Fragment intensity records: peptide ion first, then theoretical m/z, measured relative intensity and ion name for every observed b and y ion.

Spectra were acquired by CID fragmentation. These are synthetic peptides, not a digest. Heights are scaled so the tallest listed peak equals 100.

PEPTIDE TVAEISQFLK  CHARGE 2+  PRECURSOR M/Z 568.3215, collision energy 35
201.123 26 b2
260.197 3 y2
272.160 7 b3
401.203 12 b4
407.265 7 y3
468.263 12 y8++
514.287 9 b5
517.798 2 y9++
535.324 9 y4
601.319 3 b6
622.356 35 y5
729.378 3 b7
735.440 26 y6
864.483 16 y7
876.446 3 b8
935.520 100 y8
989.530 10 b9

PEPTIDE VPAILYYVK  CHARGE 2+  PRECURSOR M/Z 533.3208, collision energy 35
197.128 3 b2
268.166 2 b3
381.250 3 b4
409.245 1 y3
483.787 100 y8++
494.334 3 b5
572.308 7 y4
685.392 14 y5
798.476 9 y6
820.460 2 b7
869.513 19 y7
919.529 2 b8
966.566 6 y8

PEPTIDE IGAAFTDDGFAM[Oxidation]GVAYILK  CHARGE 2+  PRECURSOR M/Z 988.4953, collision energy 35
313.187 5 b4
373.281 21 y3
460.255 16 b5
536.344 43 y4
561.303 4 b6
607.381 84 y5
650.834 2 y12++
676.330 21 b7
706.450 9 y6
708.347 3 y13++
758.871 6 y14++
763.471 66 y7
791.357 38 b8
832.405 30 y15++
848.378 9 b9
867.924 9 y16++
903.443 13 y17++
910.507 61 y8
931.953 7 y18++
981.544 20 y9
995.447 4 b10
1066.484 12 b11
1128.612 32 y10
1185.634 92 y11
1213.519 16 b12
1270.541 7 b13
1300.661 69 y12
1369.609 43 b14
1415.688 80 y13
1440.646 27 b15
1516.735 100 y14
1603.710 19 b16
1663.804 29 y15
1716.794 18 b17
1734.841 2 y16
1829.878 8 b18

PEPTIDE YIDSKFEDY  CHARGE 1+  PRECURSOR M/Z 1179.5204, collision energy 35
392.182 5 b3
479.214 9 b4
573.219 3 y4
607.309 30 b5
701.314 10 y5
754.377 37 b6
788.346 37 y6
883.420 42 b7
903.373 22 y7
998.447 100 b8
1016.457 5 y8

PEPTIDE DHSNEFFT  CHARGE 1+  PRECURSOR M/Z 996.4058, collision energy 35
340.125 1 b3
454.168 2 b4
583.211 15 b5
730.279 47 b6
744.320 3 y6
877.348 100 b7
881.379 8 y7

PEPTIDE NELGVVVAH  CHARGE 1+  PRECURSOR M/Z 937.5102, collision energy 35
326.182 25 y3
357.177 7 b3
414.198 9 b4
425.251 26 y4
513.267 23 b5
524.319 6 y5
581.341 25 y6
612.335 35 b6
694.425 100 y7
711.404 32 b7
782.441 43 b8
823.467 6 y8

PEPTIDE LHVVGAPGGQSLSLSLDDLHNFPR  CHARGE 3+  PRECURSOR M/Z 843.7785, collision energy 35
251.150 8 b2
350.219 19 b3
392.217 1 y6++
419.240 2 y3
449.287 6 b4
502.270 1 b11++
506.309 3 b5
533.283 4 y4
558.812 1 b12++
577.346 20 b6
670.342 4 y5
731.420 1 b8
783.426 4 y6
807.418 3 y14++
816.441 2 b17++
898.453 4 y7
899.958 3 y16++
916.500 2 b10
976.995 93 y18++
999.026 3 b20++
1003.532 1 b11
1012.513 15 y19++
1013.480 9 y8
1041.024 77 y20++
1056.048 3 b21++
1090.558 88 y21++
1126.564 3 y9
1129.582 5 b22++
1140.093 100 y22++
1213.596 5 y10
1326.680 1 y11
1413.712 2 y12